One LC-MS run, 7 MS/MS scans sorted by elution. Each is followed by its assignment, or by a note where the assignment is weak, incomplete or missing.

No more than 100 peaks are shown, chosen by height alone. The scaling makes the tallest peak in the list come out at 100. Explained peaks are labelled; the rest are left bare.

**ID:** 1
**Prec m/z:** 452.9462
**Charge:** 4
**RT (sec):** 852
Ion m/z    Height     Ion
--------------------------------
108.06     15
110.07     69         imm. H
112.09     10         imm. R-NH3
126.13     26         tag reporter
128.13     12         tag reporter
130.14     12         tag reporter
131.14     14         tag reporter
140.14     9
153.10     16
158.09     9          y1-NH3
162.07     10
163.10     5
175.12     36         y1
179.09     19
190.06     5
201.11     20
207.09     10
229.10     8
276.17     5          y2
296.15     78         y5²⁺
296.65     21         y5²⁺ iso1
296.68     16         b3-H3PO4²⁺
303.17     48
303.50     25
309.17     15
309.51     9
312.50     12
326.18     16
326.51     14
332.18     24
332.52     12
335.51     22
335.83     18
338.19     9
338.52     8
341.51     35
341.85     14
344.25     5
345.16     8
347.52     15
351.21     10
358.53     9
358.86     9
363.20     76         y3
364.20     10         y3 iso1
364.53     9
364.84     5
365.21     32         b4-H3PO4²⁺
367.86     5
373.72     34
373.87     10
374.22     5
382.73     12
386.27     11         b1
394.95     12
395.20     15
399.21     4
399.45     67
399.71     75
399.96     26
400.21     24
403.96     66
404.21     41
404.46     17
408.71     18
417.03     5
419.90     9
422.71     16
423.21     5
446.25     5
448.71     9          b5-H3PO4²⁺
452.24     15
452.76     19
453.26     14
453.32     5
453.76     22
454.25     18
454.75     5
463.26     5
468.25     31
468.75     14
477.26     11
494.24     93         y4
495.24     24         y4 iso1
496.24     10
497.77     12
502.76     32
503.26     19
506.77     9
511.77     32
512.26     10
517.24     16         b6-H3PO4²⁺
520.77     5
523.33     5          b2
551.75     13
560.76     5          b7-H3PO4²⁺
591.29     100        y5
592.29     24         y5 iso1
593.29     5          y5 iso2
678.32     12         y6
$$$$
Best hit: [TMT6plex]-RHS[Phospho]HS[Phospho]HSPMSTR
Confidence in the match: 98%
Formula: C64[13C]4H112N25[15N]O26P2S
Explained intensity: 37%
Protein's organism: Mus musculus
Precursor neutral mass: 1807.756 Da

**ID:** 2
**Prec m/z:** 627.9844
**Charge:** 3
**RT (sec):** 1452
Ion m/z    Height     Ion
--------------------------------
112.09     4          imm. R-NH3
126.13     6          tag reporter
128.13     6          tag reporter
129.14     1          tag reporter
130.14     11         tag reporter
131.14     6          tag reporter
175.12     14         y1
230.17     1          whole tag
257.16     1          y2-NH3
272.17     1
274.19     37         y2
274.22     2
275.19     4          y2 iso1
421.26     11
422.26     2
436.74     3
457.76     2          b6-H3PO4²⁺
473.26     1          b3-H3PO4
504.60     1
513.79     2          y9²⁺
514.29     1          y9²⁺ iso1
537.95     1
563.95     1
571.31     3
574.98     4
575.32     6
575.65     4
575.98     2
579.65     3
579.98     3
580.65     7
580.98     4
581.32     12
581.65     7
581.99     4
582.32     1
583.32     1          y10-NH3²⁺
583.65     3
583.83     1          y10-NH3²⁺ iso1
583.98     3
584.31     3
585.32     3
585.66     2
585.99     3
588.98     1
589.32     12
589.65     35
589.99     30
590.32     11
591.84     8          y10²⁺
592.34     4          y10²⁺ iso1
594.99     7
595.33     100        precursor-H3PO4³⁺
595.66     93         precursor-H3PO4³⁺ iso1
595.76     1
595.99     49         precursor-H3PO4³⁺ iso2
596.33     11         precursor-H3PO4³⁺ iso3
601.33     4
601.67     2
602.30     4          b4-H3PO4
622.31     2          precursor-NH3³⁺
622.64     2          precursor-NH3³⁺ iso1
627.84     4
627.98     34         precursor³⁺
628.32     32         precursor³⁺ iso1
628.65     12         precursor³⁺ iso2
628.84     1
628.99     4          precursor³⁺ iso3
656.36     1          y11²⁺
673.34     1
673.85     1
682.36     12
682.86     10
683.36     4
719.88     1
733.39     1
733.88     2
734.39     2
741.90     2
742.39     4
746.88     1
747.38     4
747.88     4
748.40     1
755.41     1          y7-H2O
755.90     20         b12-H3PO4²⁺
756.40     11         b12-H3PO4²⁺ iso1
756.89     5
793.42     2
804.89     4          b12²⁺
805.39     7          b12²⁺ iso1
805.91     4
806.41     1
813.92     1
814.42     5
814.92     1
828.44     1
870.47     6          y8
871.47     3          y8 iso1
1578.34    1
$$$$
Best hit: [TMT6plex]-S[Phospho]SSERRPTTPAEVR
Confidence in the match: 45%
Other candidates: [TMT6plex]-SS[Phospho]SERRPTTPAEVR (prob. 30%); [TMT6plex]-SSS[Phospho]ERRPTTPAEVR (prob. 25%)
Localization is not certain.
Protein's organism: Mus musculus
Precursor neutral mass: 1880.931 Da

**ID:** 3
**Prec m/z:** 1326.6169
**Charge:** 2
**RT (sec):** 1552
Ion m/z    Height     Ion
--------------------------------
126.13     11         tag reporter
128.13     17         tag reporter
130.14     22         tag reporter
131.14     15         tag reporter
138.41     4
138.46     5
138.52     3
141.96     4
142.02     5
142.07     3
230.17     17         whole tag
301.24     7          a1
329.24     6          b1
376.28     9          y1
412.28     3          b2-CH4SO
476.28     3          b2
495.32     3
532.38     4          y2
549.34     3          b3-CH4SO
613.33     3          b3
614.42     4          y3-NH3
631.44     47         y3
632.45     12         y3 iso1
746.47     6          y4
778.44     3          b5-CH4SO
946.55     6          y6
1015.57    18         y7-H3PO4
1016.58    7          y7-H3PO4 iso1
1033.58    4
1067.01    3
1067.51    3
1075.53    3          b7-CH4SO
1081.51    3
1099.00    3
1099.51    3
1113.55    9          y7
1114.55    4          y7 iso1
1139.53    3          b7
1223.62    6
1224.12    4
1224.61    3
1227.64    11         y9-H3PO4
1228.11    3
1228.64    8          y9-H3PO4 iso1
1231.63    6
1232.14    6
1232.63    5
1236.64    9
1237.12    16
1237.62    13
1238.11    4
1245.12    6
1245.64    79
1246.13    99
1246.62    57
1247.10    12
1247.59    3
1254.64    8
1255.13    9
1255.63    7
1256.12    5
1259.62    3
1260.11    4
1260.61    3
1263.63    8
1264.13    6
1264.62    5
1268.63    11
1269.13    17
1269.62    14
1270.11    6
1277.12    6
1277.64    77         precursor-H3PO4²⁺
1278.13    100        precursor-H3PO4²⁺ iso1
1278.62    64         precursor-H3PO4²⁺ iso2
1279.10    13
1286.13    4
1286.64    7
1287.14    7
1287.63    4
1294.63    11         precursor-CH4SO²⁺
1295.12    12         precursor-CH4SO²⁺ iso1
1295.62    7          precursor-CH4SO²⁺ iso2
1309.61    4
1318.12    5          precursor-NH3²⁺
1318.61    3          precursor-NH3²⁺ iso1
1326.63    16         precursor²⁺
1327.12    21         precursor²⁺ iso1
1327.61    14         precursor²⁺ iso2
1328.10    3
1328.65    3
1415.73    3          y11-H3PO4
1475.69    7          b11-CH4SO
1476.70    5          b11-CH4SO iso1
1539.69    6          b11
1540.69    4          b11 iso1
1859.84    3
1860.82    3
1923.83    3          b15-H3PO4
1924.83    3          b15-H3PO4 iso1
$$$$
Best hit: [TMT6plex]-VM[Oxidation]HTQC[Carbamidomethyl]HSTPDS[Phospho]AEDVRK[TMT6plex]
Confidence in the match: 99%
Formula: C100[13C]8H177N30[15N]2O39PS2
Explained intensity: 54%
Protein's organism: Mus musculus
Precursor neutral mass: 2651.219 Da

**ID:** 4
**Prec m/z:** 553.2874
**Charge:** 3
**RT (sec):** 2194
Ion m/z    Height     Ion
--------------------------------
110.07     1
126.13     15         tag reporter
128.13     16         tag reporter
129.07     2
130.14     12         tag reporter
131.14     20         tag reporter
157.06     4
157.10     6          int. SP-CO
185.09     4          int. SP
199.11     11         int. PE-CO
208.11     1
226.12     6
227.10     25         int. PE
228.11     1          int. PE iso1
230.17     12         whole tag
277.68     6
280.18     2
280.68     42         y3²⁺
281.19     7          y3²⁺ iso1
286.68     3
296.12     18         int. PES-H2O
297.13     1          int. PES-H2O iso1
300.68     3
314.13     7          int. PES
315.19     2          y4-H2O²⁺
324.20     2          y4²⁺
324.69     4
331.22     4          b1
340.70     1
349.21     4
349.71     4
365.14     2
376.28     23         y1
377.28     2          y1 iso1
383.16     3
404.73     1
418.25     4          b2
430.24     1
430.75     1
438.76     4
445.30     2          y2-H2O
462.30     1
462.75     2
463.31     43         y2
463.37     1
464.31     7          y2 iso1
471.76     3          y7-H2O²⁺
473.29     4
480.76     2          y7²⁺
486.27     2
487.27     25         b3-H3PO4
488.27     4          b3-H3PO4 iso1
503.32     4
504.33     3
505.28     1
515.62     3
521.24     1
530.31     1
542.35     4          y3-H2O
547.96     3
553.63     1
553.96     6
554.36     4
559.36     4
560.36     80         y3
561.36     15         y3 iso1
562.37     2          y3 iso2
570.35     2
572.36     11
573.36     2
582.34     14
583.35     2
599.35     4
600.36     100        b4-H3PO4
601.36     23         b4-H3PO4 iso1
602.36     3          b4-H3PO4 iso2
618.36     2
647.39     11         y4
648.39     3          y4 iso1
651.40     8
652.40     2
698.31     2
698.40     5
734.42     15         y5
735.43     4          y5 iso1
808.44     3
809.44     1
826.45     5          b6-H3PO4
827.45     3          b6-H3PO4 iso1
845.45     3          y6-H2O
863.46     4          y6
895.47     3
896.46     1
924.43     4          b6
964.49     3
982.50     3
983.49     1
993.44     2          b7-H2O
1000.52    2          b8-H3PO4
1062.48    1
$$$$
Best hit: [TMT6plex]-TSS[Phospho]LPESSPSK[TMT6plex]
Confidence in the match: 98%
Formula: C62[13C]8H119N14[15N]2O27P
Explained intensity: 78%
Protein's organism: Mus musculus
Precursor neutral mass: 1656.840 Da

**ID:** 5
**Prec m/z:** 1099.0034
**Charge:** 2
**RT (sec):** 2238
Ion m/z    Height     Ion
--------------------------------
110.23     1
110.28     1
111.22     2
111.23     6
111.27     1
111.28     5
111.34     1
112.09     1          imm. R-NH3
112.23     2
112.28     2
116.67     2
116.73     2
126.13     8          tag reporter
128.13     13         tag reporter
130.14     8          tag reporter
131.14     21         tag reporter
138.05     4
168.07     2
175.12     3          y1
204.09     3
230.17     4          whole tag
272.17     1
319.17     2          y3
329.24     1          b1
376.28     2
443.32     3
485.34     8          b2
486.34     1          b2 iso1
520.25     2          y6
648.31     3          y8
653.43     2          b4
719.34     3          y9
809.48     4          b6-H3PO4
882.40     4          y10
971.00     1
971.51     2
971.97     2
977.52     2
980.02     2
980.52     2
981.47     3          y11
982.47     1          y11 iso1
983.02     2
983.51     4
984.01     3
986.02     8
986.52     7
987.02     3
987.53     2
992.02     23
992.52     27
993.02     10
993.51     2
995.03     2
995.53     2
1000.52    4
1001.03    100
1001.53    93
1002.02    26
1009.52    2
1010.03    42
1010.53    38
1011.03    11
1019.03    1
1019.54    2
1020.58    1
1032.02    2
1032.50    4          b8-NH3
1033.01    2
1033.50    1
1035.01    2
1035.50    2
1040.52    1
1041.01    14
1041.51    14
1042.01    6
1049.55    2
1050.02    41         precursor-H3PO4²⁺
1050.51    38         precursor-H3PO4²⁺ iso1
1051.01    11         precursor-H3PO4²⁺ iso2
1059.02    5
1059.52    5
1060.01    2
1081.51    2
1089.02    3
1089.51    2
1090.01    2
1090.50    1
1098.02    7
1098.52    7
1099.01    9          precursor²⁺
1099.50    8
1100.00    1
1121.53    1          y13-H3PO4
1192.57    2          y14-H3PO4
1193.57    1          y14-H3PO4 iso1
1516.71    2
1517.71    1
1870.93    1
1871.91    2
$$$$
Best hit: [TMT6plex]-VRPASS[Phospho]AAS[Phospho]VYAGAGGSGSR
Confidence in the match: 90%
Other candidates: [TMT6plex]-VRPAS[Phospho]SAAS[Phospho]VYAGAGGSGSR (prob. 5%)
Localization is not certain.
Formula: C82[13C]4H144N27[15N]O35P2
Explained intensity: 26%
Protein's organism: Mus musculus
Precursor neutral mass: 2195.992 Da

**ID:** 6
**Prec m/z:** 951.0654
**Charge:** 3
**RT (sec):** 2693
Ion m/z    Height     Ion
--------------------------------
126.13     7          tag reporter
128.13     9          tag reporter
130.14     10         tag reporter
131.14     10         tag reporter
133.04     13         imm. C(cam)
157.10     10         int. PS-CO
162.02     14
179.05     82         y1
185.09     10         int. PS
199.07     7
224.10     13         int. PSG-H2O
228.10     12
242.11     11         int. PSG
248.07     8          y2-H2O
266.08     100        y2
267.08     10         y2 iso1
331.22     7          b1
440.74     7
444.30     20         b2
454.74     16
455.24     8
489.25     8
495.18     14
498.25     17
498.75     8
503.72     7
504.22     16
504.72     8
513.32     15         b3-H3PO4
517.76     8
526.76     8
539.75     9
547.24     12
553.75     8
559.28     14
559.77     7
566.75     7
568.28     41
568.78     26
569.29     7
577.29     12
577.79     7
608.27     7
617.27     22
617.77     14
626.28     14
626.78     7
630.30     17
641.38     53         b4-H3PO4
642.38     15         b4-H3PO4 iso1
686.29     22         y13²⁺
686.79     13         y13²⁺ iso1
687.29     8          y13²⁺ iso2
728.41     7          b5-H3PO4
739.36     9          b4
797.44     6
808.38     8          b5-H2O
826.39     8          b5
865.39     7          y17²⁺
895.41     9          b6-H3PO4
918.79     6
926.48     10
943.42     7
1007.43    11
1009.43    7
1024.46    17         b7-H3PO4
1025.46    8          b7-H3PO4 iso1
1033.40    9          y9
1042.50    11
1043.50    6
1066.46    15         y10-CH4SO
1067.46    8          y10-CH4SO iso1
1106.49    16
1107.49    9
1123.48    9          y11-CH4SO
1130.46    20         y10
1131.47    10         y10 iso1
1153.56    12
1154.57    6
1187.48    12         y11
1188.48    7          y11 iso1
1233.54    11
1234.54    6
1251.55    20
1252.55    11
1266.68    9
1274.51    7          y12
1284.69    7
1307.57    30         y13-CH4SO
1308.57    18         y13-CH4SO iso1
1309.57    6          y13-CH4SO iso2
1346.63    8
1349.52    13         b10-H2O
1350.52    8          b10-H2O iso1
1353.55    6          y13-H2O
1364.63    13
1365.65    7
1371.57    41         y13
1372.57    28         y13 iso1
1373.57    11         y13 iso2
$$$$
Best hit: [TMT6plex]-TLS[Phospho]QSS[Phospho]ESGTLPSGPPGHTM[Oxidation]EVSC[Carbamidomethyl]
Confidence in the match: 95%
Formula: C107[13C]4H182N29[15N]O49P2S2
Explained intensity: 57%
Protein's organism: Mus musculus
Precursor neutral mass: 2850.174 Da

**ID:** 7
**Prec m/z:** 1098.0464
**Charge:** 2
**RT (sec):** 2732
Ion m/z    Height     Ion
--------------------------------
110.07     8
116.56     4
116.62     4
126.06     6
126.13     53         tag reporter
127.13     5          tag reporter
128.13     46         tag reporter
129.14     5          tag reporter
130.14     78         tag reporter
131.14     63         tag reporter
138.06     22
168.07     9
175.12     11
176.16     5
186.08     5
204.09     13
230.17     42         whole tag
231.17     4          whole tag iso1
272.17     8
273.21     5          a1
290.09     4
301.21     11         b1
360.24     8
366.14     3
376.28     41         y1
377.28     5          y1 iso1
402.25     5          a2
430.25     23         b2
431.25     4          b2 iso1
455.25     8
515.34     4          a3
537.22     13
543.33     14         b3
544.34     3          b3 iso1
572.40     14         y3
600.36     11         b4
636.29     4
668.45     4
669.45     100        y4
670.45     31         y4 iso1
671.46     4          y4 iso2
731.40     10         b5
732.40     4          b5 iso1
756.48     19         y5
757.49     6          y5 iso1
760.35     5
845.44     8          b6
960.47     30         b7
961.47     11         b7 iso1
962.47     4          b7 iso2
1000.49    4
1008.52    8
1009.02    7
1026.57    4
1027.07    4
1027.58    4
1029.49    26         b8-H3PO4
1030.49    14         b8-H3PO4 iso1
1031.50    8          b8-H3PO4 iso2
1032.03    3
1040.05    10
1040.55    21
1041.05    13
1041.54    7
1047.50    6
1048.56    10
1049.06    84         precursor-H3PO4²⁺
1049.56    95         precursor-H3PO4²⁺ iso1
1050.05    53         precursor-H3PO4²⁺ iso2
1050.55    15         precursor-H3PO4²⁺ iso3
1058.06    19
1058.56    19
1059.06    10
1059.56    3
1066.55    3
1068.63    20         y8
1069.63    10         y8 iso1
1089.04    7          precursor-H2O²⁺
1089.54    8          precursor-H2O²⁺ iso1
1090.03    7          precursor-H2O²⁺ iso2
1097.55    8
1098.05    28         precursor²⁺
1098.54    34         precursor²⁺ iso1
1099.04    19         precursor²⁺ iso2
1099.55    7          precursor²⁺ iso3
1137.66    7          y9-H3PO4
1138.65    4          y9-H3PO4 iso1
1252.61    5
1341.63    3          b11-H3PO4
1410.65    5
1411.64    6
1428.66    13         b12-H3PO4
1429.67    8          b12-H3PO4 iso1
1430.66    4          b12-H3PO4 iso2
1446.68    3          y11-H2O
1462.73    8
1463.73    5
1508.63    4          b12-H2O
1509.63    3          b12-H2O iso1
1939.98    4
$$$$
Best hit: [TMT6plex]-AELGMNDS[Phospho]PSQSPPVK[TMT6plex]
Confidence in the match: 95%
Formula: C85[13C]8H154N21[15N]2O33PS
Explained intensity: 77%
Precursor neutral mass: 2194.078 Da

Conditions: Source species: Mus musculus. The sample: material: liver; extract: phosphopeptides (IMAC enrichment). The digest was prepared with trypsin. Mass spectrometer Q Exactive Plus, fragmentation HCD.